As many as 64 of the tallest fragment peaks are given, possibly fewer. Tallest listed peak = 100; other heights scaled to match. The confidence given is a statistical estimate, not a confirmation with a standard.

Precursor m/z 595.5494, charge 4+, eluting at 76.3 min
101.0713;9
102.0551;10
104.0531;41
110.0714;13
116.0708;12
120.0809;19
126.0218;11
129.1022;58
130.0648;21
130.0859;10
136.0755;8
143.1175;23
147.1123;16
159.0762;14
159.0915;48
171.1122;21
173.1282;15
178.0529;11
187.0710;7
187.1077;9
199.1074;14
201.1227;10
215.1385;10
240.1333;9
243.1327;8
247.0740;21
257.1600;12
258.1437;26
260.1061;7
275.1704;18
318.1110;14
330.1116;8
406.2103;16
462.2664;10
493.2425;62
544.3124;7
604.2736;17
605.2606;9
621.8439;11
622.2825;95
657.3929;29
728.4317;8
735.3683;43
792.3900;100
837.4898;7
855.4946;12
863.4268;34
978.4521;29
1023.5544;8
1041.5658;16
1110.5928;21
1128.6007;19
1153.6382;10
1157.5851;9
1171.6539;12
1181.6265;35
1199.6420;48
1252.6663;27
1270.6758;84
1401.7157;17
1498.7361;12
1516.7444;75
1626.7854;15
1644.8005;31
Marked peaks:
147.1123 y1 +K
275.1704 y2 +Q
406.2103 y3 +M
493.2425 y4 +S
622.2825 y5 +E
735.3683 y6 +L
792.3900 y7 +G
863.4268 y8 +A
978.4521 y9 +D
544.3124 b5
657.3929 b6 +L
855.4946 b8 +PT
1041.5658 b9 +W
1128.6007 b10 +S
1199.6420 b11 +A
1270.6758 b12 +A
1401.7157 b13 +M
1516.7444 b14 +D
1644.8005 b16 +AG
129.1022 y1-H2O
130.0859 y1-NH3
257.1600 y2-H2O
258.1437 y2-NH3
604.2736 y5-H2O
605.2606 y5-NH3
1023.5544 b9-H2O
1110.5928 b10-H2O
1181.6265 b11-H2O
1252.6663 b12-H2O
1498.7361 b14-H2O
1626.7854 b16-H2O
143.1175 GL-CO internal
159.0762 SA internal
171.1122 GL internal
187.0710 DA internal
199.1074 PT internal
215.1385 LE-CO internal
243.1327 LE internal
247.0740 MD internal
260.1061 MQ internal
318.1110 AMD internal
101.0713 imm(Q)
102.0551 imm(E)
104.0531 imm(M)
159.0915 imm(W)
Proposed peptide: KAKTDLPTWSAAMDAGLESMQK (prob. 0.99)
Calculated monoisotopic mass: 2378.1610 Da; Intensity explained: 85%; Bonds covered: 16 of 21; Protein: Triokinase/FMN cyclase (Tkfc, Q8VC30); Residues: 463-484; Protein's organism: Mus musculus; Precursor neutral mass: 2378.168 Da

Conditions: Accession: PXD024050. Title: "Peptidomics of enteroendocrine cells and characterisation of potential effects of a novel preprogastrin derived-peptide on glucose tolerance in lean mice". In terms of species, the sample is from Mus musculus. Data were acquired on peptides that had not been treated with a protease. Mass spectrometer: Q Exactive.